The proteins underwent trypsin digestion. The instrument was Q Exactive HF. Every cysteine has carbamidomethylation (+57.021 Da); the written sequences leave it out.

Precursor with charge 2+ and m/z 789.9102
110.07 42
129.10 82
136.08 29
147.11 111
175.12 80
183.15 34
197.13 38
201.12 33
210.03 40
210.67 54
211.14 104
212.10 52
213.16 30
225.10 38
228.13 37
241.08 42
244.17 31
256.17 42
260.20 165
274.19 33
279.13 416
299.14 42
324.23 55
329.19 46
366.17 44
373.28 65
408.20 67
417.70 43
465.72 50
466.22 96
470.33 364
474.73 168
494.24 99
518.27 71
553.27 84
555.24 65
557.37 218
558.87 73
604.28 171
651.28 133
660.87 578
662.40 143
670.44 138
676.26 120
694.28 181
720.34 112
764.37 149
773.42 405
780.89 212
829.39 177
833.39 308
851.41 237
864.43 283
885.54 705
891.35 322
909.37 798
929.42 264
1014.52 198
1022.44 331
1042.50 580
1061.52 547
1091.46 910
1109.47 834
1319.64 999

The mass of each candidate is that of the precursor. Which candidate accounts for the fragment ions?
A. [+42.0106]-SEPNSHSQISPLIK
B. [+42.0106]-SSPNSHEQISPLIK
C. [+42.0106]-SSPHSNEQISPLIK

A, that is, [+42.0106]-SEPNSHSQISPLIK.

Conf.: 99%
Fragment annotation: 110.07: imm. H | 129.10: y1-H2O | 147.11: y1 | 183.15: internal-PL-CO | 201.12: internal-IS | 211.14: internal-PL | 212.10: internal-PN | 225.10: internal-SH | 241.08: b2-H2O | 260.20: y2 | 299.14: internal-PNS | 324.23: internal-PLI | 373.28: y3 | 470.33: y4 | 555.24: b10^2+ | 557.37: y5 | 651.28: internal-PNSHSQ | 660.87: y12^2+ | 670.44: y6 | 676.26: b6-H2O | 694.28: b6 | 780.89: precursor-H2O^2+ | 885.54: y8 | 891.35: b8-H2O | 909.37: b8 | 1022.44: b9 | 1091.46: b10-H2O | 1109.47: b10 | 1319.64: b12